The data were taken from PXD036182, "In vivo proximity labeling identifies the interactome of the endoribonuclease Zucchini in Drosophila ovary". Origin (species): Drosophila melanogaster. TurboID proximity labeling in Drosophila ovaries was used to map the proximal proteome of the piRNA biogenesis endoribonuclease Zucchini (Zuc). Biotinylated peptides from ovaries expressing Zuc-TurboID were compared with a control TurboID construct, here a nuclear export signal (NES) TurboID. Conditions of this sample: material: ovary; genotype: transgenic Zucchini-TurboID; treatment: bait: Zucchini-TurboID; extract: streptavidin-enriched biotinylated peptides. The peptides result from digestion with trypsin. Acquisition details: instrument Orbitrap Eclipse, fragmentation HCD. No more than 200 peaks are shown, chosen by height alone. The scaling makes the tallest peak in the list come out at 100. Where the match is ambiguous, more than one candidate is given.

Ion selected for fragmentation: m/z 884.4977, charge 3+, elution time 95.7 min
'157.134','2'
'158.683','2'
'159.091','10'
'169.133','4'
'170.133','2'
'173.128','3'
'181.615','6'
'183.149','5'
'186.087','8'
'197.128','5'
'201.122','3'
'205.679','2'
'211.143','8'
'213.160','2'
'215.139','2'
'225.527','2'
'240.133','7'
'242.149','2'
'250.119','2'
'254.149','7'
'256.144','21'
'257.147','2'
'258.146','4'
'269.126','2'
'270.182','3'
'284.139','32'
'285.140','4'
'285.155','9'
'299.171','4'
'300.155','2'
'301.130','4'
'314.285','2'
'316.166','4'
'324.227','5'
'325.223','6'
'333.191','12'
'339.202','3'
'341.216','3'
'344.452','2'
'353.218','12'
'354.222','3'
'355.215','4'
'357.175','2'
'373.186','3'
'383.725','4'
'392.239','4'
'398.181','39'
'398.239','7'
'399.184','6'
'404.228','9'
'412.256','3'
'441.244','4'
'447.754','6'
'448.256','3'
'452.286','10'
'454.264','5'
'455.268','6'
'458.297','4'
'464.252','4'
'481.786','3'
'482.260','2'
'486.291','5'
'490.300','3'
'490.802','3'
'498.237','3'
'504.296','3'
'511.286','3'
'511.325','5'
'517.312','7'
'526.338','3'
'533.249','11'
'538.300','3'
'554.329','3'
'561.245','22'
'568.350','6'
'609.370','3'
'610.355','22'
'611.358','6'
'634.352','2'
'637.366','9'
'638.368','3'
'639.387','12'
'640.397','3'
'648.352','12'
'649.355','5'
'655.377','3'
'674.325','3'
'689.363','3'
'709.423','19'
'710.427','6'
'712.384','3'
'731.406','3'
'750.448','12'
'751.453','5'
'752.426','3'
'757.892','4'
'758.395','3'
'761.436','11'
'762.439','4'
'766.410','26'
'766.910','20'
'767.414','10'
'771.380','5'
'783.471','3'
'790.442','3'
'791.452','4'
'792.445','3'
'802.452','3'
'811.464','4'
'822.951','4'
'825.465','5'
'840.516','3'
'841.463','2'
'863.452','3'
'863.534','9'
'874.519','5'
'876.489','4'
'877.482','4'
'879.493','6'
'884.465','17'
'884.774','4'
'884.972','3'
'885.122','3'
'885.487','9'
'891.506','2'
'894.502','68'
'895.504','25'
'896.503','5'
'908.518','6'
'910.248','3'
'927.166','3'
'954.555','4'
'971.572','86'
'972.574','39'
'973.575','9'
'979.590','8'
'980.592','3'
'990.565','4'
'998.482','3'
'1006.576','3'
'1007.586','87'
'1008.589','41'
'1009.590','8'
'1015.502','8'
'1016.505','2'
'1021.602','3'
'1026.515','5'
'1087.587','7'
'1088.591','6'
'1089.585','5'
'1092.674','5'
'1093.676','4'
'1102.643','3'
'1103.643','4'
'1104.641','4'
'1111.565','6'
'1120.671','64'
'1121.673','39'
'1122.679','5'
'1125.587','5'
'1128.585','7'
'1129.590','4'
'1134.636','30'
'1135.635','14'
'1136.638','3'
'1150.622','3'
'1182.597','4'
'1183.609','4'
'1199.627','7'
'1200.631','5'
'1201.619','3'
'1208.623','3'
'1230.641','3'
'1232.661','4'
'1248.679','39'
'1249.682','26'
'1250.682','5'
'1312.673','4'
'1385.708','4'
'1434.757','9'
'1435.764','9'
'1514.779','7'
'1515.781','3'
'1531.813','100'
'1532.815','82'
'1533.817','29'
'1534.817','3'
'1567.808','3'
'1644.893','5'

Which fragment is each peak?
333.19 (y2 +WK) | 404.23 (y3 +A) | 517.31 (y4 +L) | 648.35 (y5 +M) | 761.44 (y6 +L) | 874.52 (y7 +L) | 971.57 (y8 +P) | 486.29 (y8²⁺) | 1134.64 (y9 +Y) | 1248.68 (y10 +N) | 1434.76 (y11 +W) | 1531.81 (y12 +P) | 766.41 (y12²⁺) | 1644.89 (y13 +I) | 822.95 (y13²⁺) | 879.49 (y14²⁺ +I) | 258.15 (b2 +KE) | 454.26 (b4 +PV) | 511.29 (b5 +G) | 256.14 (b5²⁺) | 610.36 (b6 +V) | 709.42 (b7 +V) | 355.22 (b7²⁺) | 383.73 (b8²⁺ +G) | 894.50 (b9 +Q) | 447.75 (b9²⁺) | 1007.59 (b10 +I) | 504.30 (b10²⁺) | 1120.67 (b11 +I) | 609.37 (b12²⁺ +P) | 316.17 (y2-NH3) | 954.56 (y8-NH3) | 1514.78 (y12-NH3) | 757.89 (y12-NH3²⁺) | 240.13 (b2-H2O) | 876.49 (b9-H2O) | 990.57 (b10-NH3) | 1103.64 (b11-NH3) | 979.59 (a10) | 1092.67 (a11) | 169.13 (int PV-CO) | 183.15 (int IP-CO) | 186.09 (int GQ) | 197.13 (int PV) | 211.14 (int IP) | 242.15 (int QI) | 254.15 (int PVG) | 284.14 (int PW) | 285.16 (int VGQ) | 299.17 (int GQI) | 301.13 (int WN) | 324.23 (int IIP) | 353.22 (int PVGV) | 398.18 (int PWN) | 398.24 (int VGQI) | 412.26 (int GQII) | 452.29 (int QIIP) | 455.27 (int PLLM) | 561.25 (int PWNY) | 568.35 (int PLLML) | 639.39 (int PLLMLA) | 771.38 (int PWNYPL) | 159.09 (Imm-W) | 285.14 (int PW M+1) | 354.22 (int PVGV M+1) | 399.18 (int PWN M+1) | 448.26 (b9²⁺ M+1) | 611.36 (b6 M+1) | 649.36 (y5 M+1) | 710.43 (b7 M+1) | 758.40 (y12-NH3²⁺ M+1) | 762.44 (y6 M+1) | 766.91 (y12²⁺ M+1) | 767.41 (y12²⁺ M+2) | 895.50 (b9 M+1) | 896.50 (b9 M+2) | 972.57 (y8 M+1) | 973.58 (y8 M+2) | 980.59 (a10 M+1) | 1008.59 (b10 M+1) | 1009.59 (b10 M+2) | 1093.68 (a11 M+1) | 1104.64 (b11-NH3 M+1) | 1121.67 (b11 M+1) | 1122.68 (b11 M+2) | 1135.64 (y9 M+1) | 1136.64 (y9 M+2) | 1249.68 (y10 M+1) | 1250.68 (y10 M+2) | 1435.76 (y11 M+1) | 1515.78 (y12-NH3 M+1) | 1532.82 (y12 M+1) | 1533.82 (y12 M+2) | 1534.82 (y12 M+3)

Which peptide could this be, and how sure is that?
1. KEPVGVVGQIIPWNYPLLMLAWK	99%

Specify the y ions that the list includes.
y2, y3, y4, y5, y6, y7, y8, y9, y10, y11, y12, y13 and y14.

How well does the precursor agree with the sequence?
The theoretical m/z is 884.4976, which gives an error of +0.1 ppm.